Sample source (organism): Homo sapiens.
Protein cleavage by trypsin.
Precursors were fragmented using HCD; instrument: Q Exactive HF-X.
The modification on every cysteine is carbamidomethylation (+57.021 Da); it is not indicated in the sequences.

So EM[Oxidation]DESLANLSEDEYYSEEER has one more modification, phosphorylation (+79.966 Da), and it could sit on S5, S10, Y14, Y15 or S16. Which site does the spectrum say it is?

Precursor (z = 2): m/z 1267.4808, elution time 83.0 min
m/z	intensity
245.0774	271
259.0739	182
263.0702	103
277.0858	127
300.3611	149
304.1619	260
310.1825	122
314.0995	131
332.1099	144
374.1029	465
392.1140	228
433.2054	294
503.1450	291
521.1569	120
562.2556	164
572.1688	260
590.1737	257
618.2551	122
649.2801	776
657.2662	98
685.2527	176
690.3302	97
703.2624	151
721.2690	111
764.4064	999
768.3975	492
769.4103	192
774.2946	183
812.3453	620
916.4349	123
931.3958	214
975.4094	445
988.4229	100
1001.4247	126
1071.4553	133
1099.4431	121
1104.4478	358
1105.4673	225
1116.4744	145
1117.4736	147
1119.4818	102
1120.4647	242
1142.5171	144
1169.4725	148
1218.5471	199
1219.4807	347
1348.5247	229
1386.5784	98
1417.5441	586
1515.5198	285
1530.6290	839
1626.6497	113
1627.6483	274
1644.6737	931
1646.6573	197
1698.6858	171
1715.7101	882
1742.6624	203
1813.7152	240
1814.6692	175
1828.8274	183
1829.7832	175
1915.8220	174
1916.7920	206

It sits on S10: EM[Oxidation]DESLANLS[Phospho]EDEYYSEEER. A fit to y(7) at 975.4094, y(8) at 1104.4478 and y(9) at 1219.4807 is obtained with S10 and not with Y14. The assignment to S10 agrees with b(6) at 721.2690, y(11) at 1515.5198 and y(13) at 1742.6624, while the assignment to S5 does not. The fragment evidence, y(6) at 812.3453, y(7) at 975.4094 and y(8) at 1104.4478, agrees with S10 but not with Y15.

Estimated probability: 0.99
Peak annotations:
1644.6737: y(13)-H3PO4
1715.7101: y(14)-H3PO4
1530.6290: y(12)-H3PO4
649.2801: y(5)
812.3453: y(6)
1417.5441: y(11)-H3PO4
374.1029: b(3)-H2O
975.4094: y(7)
1104.4478: y(8)
1219.4807: y(9)
433.2054: y(3)
503.1450: b(4)-H2O
1515.5198: y(11)
245.0774: internal DE
304.1619: y(2)
590.1737: b(5)-H2O
1348.5247: y(10)
392.1140: b(3)
1742.6624: y(13)
774.2946: b(7)-H2O
259.0739: b(2)-H2O
1915.8220: y(16)-H3PO4
562.2556: y(4)
703.2624: b(6)-H2O
332.1099: internal DES
314.0995: internal DES-H2O
277.0858: b(2)
1001.4247: b(9)-H2O
521.1569: b(4)
721.2690: b(6)
263.0702: internal M[Oxidation]D